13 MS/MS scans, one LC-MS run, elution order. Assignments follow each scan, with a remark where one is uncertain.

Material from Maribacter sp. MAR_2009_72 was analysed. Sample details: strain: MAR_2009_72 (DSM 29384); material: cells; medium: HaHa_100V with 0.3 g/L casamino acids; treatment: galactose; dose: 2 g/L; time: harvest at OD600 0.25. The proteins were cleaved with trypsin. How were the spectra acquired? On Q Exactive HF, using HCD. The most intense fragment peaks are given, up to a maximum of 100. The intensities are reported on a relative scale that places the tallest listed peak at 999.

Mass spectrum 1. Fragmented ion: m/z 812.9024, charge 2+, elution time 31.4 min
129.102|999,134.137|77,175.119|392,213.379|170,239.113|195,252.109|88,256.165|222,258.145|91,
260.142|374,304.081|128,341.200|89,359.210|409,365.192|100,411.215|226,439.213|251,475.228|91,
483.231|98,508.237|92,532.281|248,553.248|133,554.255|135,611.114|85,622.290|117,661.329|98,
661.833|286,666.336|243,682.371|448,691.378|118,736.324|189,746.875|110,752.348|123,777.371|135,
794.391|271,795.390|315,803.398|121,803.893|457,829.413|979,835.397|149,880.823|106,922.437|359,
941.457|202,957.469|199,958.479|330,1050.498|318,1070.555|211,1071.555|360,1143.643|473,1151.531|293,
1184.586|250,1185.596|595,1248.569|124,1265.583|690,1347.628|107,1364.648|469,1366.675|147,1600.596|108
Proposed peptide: MKVNTQSVNFNADR with an M+1 precursor (0.99)
Calculated monoisotopic mass: 1622.7835 Da | Protein: Sigma-54 modulation protein (SAMN05192540_0196, A0A1H4J7M6)
Annotation:
1265.583  y11
1364.648  y12
803.893  parent-NH3^2
359.210  b3
175.119  y1
260.142  b2
922.437  y8
1050.498  y9
1151.531  y10
736.324  y6
835.397  y7
1248.569  y11-NH3
803.398  parent-H2O^2
622.290  y5
746.875  y13^2
1347.628  y12-NH3
475.228  y4
341.200  b3-H2O

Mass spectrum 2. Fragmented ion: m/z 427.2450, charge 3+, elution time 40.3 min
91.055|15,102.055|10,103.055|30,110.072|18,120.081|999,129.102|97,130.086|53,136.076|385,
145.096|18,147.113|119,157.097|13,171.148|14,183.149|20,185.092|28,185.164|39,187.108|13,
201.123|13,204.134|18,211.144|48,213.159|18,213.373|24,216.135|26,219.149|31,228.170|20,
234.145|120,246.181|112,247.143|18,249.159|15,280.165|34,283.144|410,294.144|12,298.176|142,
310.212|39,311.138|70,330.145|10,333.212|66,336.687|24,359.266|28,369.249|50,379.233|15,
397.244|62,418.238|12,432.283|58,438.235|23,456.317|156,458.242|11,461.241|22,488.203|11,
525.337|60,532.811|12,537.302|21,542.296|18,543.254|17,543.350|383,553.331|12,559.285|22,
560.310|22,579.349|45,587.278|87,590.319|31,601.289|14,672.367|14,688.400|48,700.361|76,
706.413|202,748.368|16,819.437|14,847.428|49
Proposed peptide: VDRSELFVVSK with an M+1 precursor (0.90)
Calculated monoisotopic mass: 1277.6980 Da
Annotation:
120.081  Imm-F
234.145  y2
147.113  y1
129.102  y1-H2O
587.278  b5
700.361  b6
333.212  y3
432.283  y4
130.086  y1-NH3
847.428  b7
579.349  y5
590.319  y10^2
216.135  y2-H2O
559.285  a5
819.437  a7
672.367  a6
187.108  a2
294.144  b5^2
532.811  y9^2
458.242  b4
102.055  Imm-E

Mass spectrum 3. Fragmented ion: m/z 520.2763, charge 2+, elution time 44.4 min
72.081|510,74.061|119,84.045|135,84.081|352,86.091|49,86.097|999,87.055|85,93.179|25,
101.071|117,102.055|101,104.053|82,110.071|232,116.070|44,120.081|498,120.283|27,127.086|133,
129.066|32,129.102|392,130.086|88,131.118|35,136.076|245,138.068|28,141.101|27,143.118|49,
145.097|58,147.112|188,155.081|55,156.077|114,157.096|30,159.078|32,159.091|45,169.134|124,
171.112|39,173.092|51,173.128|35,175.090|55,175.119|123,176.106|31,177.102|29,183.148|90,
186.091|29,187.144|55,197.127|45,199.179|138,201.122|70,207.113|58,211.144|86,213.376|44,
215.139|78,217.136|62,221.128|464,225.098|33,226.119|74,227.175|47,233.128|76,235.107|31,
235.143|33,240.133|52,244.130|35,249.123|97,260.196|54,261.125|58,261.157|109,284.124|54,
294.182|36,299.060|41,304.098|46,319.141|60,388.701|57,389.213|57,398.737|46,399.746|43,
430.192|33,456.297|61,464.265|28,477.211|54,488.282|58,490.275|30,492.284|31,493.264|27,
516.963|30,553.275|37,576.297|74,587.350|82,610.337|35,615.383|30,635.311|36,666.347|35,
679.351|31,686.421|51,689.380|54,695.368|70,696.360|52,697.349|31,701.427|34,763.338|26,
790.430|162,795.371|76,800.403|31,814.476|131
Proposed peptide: TFTLSDNLK with an M+1 precursor (0.65)
Annotation:
86.097  Imm-L/I
120.081  Imm-F
221.128  a2
129.102  y1-H2O
84.081  Imm-K-NH3
147.112  y1
790.430  y7
74.061  a1
249.123  b2
130.086  y1-NH3
87.055  Imm-N
576.297  y5
689.380  y6
260.196  y2
430.192  internal-LSDN

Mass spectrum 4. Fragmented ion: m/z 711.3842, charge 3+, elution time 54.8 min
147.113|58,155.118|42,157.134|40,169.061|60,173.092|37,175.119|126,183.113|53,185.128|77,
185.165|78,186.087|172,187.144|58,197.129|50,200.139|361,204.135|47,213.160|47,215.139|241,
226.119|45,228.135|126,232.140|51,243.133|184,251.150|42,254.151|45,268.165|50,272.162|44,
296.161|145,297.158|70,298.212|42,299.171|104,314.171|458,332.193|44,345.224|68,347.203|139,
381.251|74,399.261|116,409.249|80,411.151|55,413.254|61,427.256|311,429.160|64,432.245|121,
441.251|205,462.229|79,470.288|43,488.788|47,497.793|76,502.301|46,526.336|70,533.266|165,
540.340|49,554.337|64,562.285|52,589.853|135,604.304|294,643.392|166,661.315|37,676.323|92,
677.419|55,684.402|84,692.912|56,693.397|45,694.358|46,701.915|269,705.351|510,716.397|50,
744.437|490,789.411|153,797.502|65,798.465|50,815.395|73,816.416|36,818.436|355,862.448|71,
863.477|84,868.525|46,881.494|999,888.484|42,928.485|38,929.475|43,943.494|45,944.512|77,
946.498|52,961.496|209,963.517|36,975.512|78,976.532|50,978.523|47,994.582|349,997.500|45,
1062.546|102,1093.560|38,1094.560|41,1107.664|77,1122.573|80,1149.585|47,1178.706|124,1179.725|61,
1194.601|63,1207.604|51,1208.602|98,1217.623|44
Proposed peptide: NIPMKESLELSVLNTEGAGK with an M+2 precursor (0.85)
Calculated monoisotopic mass: 2129.1038 Da
Annotation:
200.139  a2
789.411  y8
228.135  b2
676.323  y7
975.512  y10
147.113  y1
562.285  y6
204.135  y2
943.494  y18-NH3^2
1217.623  y12
332.193  y4
888.484  y9
928.485  b17^2

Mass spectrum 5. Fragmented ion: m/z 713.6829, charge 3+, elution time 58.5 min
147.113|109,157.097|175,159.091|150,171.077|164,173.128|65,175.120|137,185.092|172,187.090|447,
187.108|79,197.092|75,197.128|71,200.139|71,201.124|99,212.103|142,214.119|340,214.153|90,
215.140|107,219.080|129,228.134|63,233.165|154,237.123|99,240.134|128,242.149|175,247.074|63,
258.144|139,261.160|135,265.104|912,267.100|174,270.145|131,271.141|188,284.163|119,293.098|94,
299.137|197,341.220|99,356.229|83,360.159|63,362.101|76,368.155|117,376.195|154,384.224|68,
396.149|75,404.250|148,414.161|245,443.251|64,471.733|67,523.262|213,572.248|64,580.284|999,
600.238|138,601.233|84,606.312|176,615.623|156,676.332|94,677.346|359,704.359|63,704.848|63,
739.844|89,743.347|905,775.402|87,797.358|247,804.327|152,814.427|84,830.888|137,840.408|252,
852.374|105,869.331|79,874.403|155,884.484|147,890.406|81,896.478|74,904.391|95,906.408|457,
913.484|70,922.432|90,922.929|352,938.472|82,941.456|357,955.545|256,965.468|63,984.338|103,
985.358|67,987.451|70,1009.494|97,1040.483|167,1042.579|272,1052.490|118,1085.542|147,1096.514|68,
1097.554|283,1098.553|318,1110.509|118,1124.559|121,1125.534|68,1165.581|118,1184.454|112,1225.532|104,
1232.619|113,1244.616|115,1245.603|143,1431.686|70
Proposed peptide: VNLTEKEVDGFYYGFSNR with an M+1 precursor (0.99)
Calculated monoisotopic mass: 2137.0116 Da
Annotation:
580.284  y5
743.347  y6
906.408  y7
214.119  b2
523.262  y4
376.195  y3
1085.542  b10
175.120  y1
1110.509  y9
1232.619  b11
1225.532  y10
814.427  b7
197.092  b2-NH3
896.478  b8-NH3
913.484  b8

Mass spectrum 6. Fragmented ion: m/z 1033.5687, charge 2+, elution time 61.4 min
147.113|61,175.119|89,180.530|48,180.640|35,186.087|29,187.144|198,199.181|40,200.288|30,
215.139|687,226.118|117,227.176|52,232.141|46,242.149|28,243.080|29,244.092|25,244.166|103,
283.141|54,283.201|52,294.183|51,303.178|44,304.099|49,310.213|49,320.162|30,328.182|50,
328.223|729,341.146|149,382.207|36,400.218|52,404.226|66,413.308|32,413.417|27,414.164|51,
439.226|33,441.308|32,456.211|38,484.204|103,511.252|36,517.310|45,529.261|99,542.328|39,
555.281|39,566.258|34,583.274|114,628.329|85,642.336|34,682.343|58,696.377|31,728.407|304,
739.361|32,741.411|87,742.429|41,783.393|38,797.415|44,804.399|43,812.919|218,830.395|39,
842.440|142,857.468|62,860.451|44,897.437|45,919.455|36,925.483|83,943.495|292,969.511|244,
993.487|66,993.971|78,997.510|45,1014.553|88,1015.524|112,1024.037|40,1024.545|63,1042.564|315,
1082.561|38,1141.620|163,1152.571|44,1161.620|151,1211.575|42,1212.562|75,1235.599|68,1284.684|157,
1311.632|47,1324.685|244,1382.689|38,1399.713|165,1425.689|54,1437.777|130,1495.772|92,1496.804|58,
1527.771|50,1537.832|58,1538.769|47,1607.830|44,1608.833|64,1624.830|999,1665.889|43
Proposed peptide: VN[+0.9840]GKEVIYFTGNSLGLQPK with an M+1 precursor (0.70)
Annotation:
1324.685  y12
1161.620  y11
1437.777  y13
244.166  y2
529.261  b5
1014.553  y10
741.411  b7
628.329  b6
1024.545  parent-NH3^2
147.113  y1
400.218  b4
1665.889  y15
1024.037  parent-H2O^2
542.328  y5
511.252  b5-H2O
382.207  b4-H2O

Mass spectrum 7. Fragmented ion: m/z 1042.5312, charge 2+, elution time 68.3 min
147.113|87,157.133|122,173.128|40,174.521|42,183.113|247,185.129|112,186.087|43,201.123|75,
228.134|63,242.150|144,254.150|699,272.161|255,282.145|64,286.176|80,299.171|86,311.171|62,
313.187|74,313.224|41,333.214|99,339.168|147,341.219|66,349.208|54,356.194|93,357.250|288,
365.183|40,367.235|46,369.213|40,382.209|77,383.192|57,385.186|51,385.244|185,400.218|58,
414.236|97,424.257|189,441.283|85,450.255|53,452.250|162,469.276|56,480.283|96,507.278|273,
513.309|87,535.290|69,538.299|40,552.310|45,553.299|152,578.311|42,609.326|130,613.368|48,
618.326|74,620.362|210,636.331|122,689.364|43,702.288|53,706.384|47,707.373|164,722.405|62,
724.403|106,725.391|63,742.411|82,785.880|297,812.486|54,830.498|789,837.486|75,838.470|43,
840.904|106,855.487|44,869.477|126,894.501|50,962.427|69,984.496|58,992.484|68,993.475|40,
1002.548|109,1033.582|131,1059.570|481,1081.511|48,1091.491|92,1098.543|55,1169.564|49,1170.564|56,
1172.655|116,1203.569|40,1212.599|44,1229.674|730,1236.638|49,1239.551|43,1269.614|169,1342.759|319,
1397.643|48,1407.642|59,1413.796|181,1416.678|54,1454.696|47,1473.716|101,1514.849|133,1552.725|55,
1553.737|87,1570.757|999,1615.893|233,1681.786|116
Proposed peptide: VTAIQPGFGNNDFIEFSVK with an M+1 precursor (0.99)
Calculated monoisotopic mass: 2082.0422 Da
Annotation:
1570.757  y14
254.150  b3-H2O
785.880  y14^2
357.250  a4
272.161  b3
183.113  b2-H2O
385.244  b4
1269.614  y11
609.326  y5
869.477  y7
1681.786  y15-NH3
840.904  y15-H2O^2
1473.716  y13
333.214  y3
414.236  internal-TAIQ
480.283  y4
1553.737  y14-NH3
147.113  y1
513.309  b5
286.176  internal-TAI
201.123  b2
313.187  internal-AIQ
992.484  y18^2
722.405  y6
984.496  y8
1552.725  y14-H2O
1098.543  y9
1416.678  y12
1081.511  y9-NH3
367.235  b4-H2O
1212.599  y10
173.128  a2

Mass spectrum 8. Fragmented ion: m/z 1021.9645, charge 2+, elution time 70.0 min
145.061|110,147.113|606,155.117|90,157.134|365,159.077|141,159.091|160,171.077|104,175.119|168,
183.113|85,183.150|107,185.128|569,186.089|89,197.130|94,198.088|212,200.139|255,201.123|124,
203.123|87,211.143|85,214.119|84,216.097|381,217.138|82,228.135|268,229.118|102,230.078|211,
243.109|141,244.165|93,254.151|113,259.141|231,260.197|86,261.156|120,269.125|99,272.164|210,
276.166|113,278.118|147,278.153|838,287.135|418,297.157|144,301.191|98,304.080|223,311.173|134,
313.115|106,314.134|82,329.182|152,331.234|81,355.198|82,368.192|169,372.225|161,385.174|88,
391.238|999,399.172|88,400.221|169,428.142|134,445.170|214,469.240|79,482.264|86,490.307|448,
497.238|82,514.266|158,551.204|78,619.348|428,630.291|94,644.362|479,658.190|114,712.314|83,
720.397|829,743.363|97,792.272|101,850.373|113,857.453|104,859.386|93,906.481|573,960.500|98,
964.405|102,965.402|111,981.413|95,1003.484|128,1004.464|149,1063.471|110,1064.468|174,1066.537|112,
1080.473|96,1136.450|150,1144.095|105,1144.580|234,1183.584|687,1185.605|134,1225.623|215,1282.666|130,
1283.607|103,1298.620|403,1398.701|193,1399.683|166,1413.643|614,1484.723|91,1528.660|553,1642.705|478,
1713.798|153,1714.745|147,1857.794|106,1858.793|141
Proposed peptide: IASGANDDDYNWTEVLMK with an M+1 precursor (0.99)
Calculated monoisotopic mass: 2040.9099 Da
Annotation:
391.238  y3
278.153  y2
720.397  y6
1183.584  y9
1413.643  y11
147.113  y1
906.481  y7
185.128  b2
1528.660  y12
1642.705  y13
490.307  y4
619.348  y5
287.135  internal-ASGA
1298.620  y10
216.097  internal-ASG
157.134  a2
198.088  internal-ASG-H2O
230.078  internal-ND
272.164  b3
400.221  b5
372.225  a5
159.091  Imm-W
514.266  b6
329.182  b4
1136.450  b11
1858.793  y16 13C
159.077  internal-AS
243.109  internal-GAN
311.173  b4-H2O
1003.484  y8-NH3
201.123  internal-EV-CO
254.151  b3-H2O
145.061  internal-SG
1857.794  y16
229.118  internal-EV
244.165  a3
186.089  internal-AN
497.238  b6-NH3

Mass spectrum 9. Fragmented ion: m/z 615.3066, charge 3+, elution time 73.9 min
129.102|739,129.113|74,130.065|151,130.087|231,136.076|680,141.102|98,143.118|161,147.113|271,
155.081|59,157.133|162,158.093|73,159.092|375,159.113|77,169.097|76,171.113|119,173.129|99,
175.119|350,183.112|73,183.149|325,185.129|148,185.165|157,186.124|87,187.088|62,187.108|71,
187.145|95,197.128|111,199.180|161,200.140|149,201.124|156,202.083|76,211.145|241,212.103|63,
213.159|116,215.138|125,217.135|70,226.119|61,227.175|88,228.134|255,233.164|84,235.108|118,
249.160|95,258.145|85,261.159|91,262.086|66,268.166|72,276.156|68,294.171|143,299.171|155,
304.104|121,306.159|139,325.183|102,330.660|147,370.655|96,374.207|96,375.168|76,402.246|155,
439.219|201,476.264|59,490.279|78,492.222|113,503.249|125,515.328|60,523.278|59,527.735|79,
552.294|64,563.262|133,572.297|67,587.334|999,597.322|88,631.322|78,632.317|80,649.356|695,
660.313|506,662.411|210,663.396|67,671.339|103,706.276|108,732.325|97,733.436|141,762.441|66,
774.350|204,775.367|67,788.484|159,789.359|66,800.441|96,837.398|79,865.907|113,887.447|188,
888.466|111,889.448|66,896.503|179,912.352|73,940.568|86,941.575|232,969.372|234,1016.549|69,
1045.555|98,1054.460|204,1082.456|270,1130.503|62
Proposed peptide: M[+15.9949]NIDTDLQYAFLAGVR with an M+1 precursor (0.90)
Calculated monoisotopic mass: 1841.8982 Da
Annotation:
136.076  Imm-Y
175.119  y1
662.411  y6
896.503  y8
402.246  y4
733.436  y7
706.276  b6
375.168  b3
129.113  Imm-R
158.093  y1-NH3
262.086  b2
515.328  y5

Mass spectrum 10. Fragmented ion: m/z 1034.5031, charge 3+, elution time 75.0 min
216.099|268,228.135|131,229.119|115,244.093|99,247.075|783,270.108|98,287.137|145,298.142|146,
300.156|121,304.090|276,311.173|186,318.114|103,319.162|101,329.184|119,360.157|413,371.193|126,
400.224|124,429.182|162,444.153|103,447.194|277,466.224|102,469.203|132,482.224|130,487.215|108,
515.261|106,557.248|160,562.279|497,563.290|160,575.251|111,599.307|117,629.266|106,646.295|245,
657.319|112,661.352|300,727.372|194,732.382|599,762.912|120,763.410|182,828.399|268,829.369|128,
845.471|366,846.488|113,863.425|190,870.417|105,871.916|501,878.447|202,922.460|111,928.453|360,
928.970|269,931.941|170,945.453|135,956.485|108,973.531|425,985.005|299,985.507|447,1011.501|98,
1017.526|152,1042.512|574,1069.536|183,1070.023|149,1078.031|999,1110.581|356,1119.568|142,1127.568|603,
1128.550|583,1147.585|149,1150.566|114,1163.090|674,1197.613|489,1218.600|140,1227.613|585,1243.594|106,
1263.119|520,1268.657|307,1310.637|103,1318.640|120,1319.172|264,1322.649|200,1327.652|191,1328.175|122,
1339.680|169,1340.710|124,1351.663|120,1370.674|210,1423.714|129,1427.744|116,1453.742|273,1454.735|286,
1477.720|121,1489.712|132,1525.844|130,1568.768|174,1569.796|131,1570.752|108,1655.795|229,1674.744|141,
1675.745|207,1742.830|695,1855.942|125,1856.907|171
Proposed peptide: MDLSQAEAVADLISSDNAASHQIAVQQMR with an M+2 precursor (0.99)
Calculated monoisotopic mass: 3098.4761 Da
Annotation:
1078.031  y20^2
247.075  b2
1742.830  y16
1163.090  y22^2
1127.568  y21^2
732.382  y6
1227.613  y23^2
1042.512  y19^2
1263.119  y24^2
871.916  y16^2
562.279  y4
1197.613  y10
985.507  y18^2 13C
973.531  y8
360.157  b3
845.471  y7
928.453  y17^2
1110.581  y9
1268.657  y11
661.352  y5
985.005  y18^2
1454.735  y13 13C
447.194  b4
1453.742  y13
216.099  internal-SQ
828.399  y15^2
646.295  b6
1655.795  y15
1370.674  y26^2
1322.649  y12-NH3
727.372  y13^2
311.173  internal-LSQ-H2O
1069.536  y20-NH3^2
1568.768  y14
1339.680  y12
429.182  b4-H2O
557.248  b5-H2O
287.137  internal-SQA
1218.600  y23-H2O^2
945.453  b9
228.135  internal-VQ
371.193  internal-AEAV
1855.942  y17
300.156  internal-EAV
1318.640  y25-NH3^2
329.184  internal-LSQ
599.307  y10^2
229.119  internal-DL
575.251  b5
956.485  y8-NH3
629.266  b6-NH3

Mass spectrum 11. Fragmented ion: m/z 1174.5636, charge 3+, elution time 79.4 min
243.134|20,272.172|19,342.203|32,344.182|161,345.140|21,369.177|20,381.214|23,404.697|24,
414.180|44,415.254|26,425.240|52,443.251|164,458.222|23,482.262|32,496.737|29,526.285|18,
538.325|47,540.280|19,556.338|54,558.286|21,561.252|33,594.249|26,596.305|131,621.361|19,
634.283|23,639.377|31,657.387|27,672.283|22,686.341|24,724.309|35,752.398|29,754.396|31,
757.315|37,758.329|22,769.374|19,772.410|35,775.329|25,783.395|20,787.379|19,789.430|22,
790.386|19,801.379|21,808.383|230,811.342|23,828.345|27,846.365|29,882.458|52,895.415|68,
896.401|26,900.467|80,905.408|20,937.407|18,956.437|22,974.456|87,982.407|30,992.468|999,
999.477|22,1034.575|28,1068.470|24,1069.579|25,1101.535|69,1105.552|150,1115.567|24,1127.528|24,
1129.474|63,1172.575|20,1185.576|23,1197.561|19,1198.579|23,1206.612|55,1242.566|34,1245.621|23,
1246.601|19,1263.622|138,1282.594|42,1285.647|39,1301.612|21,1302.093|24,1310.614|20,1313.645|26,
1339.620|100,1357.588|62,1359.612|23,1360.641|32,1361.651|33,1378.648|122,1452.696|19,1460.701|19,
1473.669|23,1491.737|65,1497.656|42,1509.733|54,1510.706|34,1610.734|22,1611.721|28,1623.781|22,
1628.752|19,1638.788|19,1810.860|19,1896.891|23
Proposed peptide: TIEVLTDQPGMQFYSGNFLDGTLPSPDGGTYAK with an M+2 precursor (0.98)
Calculated monoisotopic mass: 3518.6552 Da
Annotation:
992.468  y10
808.383  y8
443.251  b4
344.182  b3
1105.552  y11
1263.622  y13
596.305  y6
1378.648  y14
974.456  y10-H2O
900.467  b8
895.415  y9
1491.737  y15
1206.612  y12
556.338  b5
882.458  b8-H2O
425.240  b4-H2O
538.325  b5-H2O
414.180  internal-QPGM
1285.647  a12
772.410  b7
724.309  internal-PGMQFY
1361.651  y14-H2O 13C
561.252  internal-PGMQF
342.203  internal-IEV
1360.641  y14-H2O
482.262  y4
754.396  b7-H2O
639.377  b6-H2O
496.737  y10^2
657.387  b6
415.254  a4
1313.645  b12
1302.093  y25-NH3^2
404.697  y8^2
1896.891  y19
381.214  y3
458.222  internal-LTDQ
1473.669  y28-H2O^2
1185.576  b11
1245.621  y13-H2O
1623.781  b14
345.140  internal-TDQ
1301.612  y25-H2O^2
1310.614  y25^2
243.134  internal-IE
1246.601  y13-NH3
790.386  y8-H2O
1638.788  y16
1460.701  b13

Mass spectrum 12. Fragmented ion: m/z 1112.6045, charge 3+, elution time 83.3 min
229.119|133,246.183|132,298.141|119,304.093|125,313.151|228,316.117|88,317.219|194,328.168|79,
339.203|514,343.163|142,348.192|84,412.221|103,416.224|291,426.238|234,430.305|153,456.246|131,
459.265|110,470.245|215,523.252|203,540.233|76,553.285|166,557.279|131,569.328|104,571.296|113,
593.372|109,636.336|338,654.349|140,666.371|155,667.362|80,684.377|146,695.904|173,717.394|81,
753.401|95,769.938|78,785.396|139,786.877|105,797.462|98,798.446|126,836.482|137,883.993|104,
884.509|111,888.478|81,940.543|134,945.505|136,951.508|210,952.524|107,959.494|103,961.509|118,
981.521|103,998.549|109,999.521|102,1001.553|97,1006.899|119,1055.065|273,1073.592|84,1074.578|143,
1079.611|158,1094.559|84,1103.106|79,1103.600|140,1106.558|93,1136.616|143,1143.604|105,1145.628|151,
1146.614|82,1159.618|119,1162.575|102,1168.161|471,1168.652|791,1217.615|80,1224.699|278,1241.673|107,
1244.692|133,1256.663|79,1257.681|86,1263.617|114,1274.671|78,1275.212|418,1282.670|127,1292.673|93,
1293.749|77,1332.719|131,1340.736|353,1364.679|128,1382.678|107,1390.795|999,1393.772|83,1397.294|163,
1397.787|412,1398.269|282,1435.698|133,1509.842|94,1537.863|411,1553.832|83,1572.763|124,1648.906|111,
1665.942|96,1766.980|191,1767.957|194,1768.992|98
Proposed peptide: EVSPQLMTIILNDLTQFPTLKDTAAYLAVK with an M+2 precursor (0.99)
Calculated monoisotopic mass: 3332.7942 Da
Annotation:
1390.795  y13
339.203  internal-PQL
1168.161  y21^2
1275.212  y23^2
1397.787  y25^2 13C
1537.863  y14
1340.736  y24^2
636.336  b6-H2O
1224.699  y22^2
1055.065  y19^2
426.238  internal-SPQL
313.151  internal-SPQ
470.245  internal-PQLM
951.508  y9
523.252  b5-H2O
317.219  y3
1766.980  y16
695.904  y13^2
1397.294  y25^2
1079.611  y10
430.305  y4
684.377  internal-PQLMTI
343.163  internal-LND
1103.600  y20-NH3^2 13C
654.349  b6
785.396  b7
836.482  y8
940.543  y17^2
229.119  b2
246.183  y2
456.246  internal-ILND
298.141  b3-H2O
1006.899  y27^3
1159.618  y21-NH3^2
571.296  internal-PQLMT
1648.906  y15-NH3
459.265  internal-LMTI
593.372  y5
883.993  y16^2
412.221  internal-VSPQ
981.521  b9-H2O
999.521  b9
1665.942  y15
1509.842  y27^2
348.192  internal-AYL
1103.106  y20-NH3^2
1293.749  y12

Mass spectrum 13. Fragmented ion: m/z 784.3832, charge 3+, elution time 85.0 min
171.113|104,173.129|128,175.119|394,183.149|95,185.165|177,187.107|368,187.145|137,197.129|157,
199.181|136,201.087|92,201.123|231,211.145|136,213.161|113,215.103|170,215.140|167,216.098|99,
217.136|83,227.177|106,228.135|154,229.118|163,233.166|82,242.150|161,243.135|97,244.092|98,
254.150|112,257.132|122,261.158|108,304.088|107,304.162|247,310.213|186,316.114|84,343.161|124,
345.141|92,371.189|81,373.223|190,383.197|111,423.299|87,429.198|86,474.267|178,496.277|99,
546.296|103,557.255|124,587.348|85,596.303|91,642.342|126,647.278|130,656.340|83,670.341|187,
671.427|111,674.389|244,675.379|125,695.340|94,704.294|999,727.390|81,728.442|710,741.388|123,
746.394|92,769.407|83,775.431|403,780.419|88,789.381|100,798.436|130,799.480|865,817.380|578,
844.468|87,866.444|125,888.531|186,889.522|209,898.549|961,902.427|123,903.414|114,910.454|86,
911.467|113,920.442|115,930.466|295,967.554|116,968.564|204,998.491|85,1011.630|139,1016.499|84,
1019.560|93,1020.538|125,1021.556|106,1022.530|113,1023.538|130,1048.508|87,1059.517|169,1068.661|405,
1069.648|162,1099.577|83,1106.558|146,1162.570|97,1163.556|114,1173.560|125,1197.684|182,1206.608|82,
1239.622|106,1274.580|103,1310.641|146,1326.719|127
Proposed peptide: DVQGTLIAMFTNELLGNNDER with an M+1 precursor (0.99)
Calculated monoisotopic mass: 2349.1271 Da
Annotation:
704.294  y6
817.380  y7
175.119  y1
187.107  a2
930.466  y8
304.162  y2
215.103  b2
1059.517  y9
647.278  y5
798.436  b8
1173.560  y10
343.161  b3
911.467  b9-H2O
1274.580  y11
345.141  internal-TNE
596.303  b6-H2O
780.419  b8-H2O
727.390  b7